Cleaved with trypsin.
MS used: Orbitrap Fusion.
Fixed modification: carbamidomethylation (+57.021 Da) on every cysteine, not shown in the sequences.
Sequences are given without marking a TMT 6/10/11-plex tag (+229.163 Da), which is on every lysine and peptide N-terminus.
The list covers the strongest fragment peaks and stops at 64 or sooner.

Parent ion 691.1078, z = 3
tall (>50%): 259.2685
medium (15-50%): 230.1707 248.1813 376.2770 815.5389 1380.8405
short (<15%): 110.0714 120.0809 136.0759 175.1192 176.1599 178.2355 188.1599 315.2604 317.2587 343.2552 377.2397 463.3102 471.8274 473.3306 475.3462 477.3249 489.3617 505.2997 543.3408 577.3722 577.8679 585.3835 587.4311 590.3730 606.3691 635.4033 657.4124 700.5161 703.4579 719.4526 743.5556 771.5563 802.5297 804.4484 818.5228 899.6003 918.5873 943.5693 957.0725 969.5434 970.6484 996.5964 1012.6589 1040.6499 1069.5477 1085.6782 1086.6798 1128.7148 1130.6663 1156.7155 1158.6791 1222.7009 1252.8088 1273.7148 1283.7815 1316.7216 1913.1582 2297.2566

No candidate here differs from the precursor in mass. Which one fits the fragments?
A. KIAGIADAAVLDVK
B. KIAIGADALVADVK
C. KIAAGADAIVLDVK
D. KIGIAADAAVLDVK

C fits best.

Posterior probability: 99%
Marked peaks: [(230.1707, "tag ion"), (376.2770, "y1"), (475.3462, "y2"), (543.3408, "b7²⁺"), (587.4311, "b1"), (590.3730, "y3"), (606.3691, "y10-H2O²⁺"), (635.4033, "b9²⁺"), (700.5161, "b2"), (703.4579, "y4"), (743.5556, "a3"), (771.5563, "b3"), (802.5297, "y5"), (970.6484, "b6"), (1085.6782, "b7"), (1128.7148, "a8"), (1156.7155, "b8")]